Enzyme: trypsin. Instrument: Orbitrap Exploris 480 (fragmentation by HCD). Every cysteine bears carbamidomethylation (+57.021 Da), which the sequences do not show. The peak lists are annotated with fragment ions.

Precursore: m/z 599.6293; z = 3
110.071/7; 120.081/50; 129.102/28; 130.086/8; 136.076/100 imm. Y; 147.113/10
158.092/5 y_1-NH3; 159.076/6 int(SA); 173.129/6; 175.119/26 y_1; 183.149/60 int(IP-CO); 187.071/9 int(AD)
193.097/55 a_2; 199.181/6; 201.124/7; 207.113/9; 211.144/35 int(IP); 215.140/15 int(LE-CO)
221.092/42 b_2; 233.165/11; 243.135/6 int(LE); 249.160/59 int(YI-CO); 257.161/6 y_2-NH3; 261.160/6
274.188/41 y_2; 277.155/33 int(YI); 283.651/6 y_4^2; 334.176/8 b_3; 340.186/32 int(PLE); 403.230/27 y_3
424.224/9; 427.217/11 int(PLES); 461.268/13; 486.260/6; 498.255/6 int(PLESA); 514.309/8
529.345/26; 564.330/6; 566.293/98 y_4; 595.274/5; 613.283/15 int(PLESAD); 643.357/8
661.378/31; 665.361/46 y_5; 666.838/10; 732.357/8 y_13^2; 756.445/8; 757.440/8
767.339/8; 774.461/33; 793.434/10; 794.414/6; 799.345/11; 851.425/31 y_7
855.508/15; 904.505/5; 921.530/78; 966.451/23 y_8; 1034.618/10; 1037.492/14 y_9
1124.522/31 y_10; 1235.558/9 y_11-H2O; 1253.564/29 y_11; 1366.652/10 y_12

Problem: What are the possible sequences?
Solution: GYIPLESADGEVYEVR - very high